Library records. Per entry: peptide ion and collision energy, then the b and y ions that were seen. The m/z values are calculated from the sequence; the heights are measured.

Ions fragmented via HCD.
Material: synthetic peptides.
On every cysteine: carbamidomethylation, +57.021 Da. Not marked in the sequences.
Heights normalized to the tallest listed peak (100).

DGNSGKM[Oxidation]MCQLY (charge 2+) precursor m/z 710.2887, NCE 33
173.056 [27.00] b2
182.081 [100.00] y1
287.099 [50.98] b3
295.165 [77.98] y2
353.645 [12.00] b7++
374.131 [37.99] b4
419.165 [18.99] b8++
423.224 [4.00] y3
431.152 [8.00] b5
499.180 [39.99] b9++
559.247 [18.99] b6
563.210 [9.00] b10++
583.254 [7.00] y4
619.752 [13.00] b11++
706.282 [43.99] b7
837.323 [56.98] b8
997.354 [30.00] b9
1046.447 [6.00] y8
1125.412 [32.01] b10
1133.479 [5.00] y9

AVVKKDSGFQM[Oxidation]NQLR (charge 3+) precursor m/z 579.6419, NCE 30
171.113 [100.00] b2
175.119 [47.36] y1
270.181 [10.53] b3
288.203 [32.64] y2
321.203 [2.11] b6++
339.174 [9.47] y5++
403.203 [21.06] y6++
416.262 [25.27] y3
466.764 [8.42] b9++
476.737 [13.68] y7++
526.371 [2.11] b5
530.305 [83.15] y4
530.793 [23.16] b10++
548.764 [3.16] y9++
604.311 [8.42] b11++
641.398 [7.37] b6
661.332 [12.63] b12++
670.325 [46.31] y11++
677.340 [92.63] y5
725.361 [13.68] b13++
728.430 [4.21] b7
734.372 [83.15] y12++
783.906 [90.53] y13++
785.452 [11.58] b8
805.398 [48.41] y6
833.441 [20.00] y14++
932.520 [22.11] b9
952.467 [3.16] y7
1009.488 [5.26] y8
1060.579 [4.21] b10
1096.520 [5.26] y9
1211.547 [6.32] y10

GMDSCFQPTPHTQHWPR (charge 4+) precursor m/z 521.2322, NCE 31
175.119 [5.00] y1
189.069 [16.00] b2
199.108 [7.00] y4+++
272.172 [18.01] y2
304.096 [5.00] b3
353.514 [2.00] y8+++
391.128 [1.00] b4
419.548 [1.00] y10+++
458.251 [10.00] y3
481.241 [21.00] y7++
529.768 [100.00] y8++
551.159 [7.00] b5
580.291 [12.00] y9++
595.310 [6.00] y4
628.818 [75.00] y10++
698.227 [2.00] b6
723.369 [8.00] y5
766.381 [10.00] y12++
824.416 [18.01] y6
846.397 [5.00] y13++
961.475 [8.00] y7
1058.528 [17.00] y8
1159.576 [1.00] y9
1256.628 [5.00] y10

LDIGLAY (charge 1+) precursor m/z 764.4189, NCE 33
182.081 [11.00] y1
229.118 [26.00] b2
253.118 [28.00] y2
342.202 [12.00] b3
366.202 [3.00] y3
399.224 [100.00] b4
423.224 [2.00] y4
512.308 [18.99] b5
536.308 [4.00] y5
583.345 [7.00] b6

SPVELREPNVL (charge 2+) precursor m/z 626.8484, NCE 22
132.102 [2.00] y1
185.092 [7.00] b2
231.170 [7.00] y2
284.160 [10.00] b3
413.203 [10.00] b4
442.266 [10.00] y4
454.745 [1.00] b8++
511.767 [36.01] b9++
526.287 [6.00] b5
534.806 [4.00] y9++
561.301 [100.00] b10++
571.309 [4.00] y5
583.332 [11.00] y10++
682.388 [6.00] b6
727.410 [10.00] y6
811.431 [14.00] b7
840.494 [13.00] y7
969.536 [18.01] y8
1022.527 [17.00] b9
1068.605 [10.00] y9
1121.595 [4.00] b10

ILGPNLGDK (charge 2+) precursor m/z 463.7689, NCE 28
227.175 [15.00] b2
284.197 [2.00] b3
319.161 [4.00] y3
322.174 [4.00] y6++
350.685 [4.00] y7++
407.227 [4.00] y8++
432.245 [3.00] y4
546.288 [2.00] y5
643.341 [9.00] y6
700.362 [100.00] y7
813.446 [26.00] y8

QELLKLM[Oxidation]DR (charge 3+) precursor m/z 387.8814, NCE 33
175.119 [65.38] y1
258.108 [3.85] b2
275.636 [7.69] y4++
290.146 [24.35] y2
339.684 [85.89] y5++
371.193 [1.28] b3
396.226 [51.27] y6++
437.181 [48.71] y3
452.768 [8.97] y7++
550.265 [100.00] y4
678.360 [37.18] y5
791.444 [7.69] y6

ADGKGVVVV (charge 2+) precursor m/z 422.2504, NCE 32
118.086 [64.01] y1
187.071 [6.00] b2
217.155 [27.00] y2
244.093 [2.00] b3
372.188 [6.00] b4
429.209 [11.00] b5
528.278 [64.99] b6
627.346 [100.00] b7
657.429 [3.00] y7
726.414 [13.00] b8

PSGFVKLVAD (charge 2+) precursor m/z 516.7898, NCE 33
134.045 [46.00] y1
185.092 [100.00] b2
205.082 [83.01] y2
242.114 [34.01] b3
365.218 [41.99] b7++
389.182 [66.02] b4
414.753 [30.00] b8++
417.234 [8.00] y4
450.271 [10.00] b9++
488.250 [81.01] b5
545.329 [87.01] y5
616.345 [36.01] b6
644.398 [74.02] y6
729.429 [58.98] b7
791.466 [9.00] y7
828.498 [32.01] b8
848.488 [40.99] y8
899.535 [8.00] b9
935.520 [74.02] y9

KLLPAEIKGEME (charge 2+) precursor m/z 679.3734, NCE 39
148.060 [33.34] y1
242.186 [77.76] b2
279.101 [37.03] y2
355.270 [81.46] b3
502.242 [18.51] y9++
540.327 [3.70] b10++
593.260 [100.00] y5
652.403 [11.11] b6
706.344 [22.22] y6
765.487 [3.70] b7
835.387 [7.41] y7
906.424 [11.11] y8
1003.477 [25.93] y9
1116.561 [3.70] y10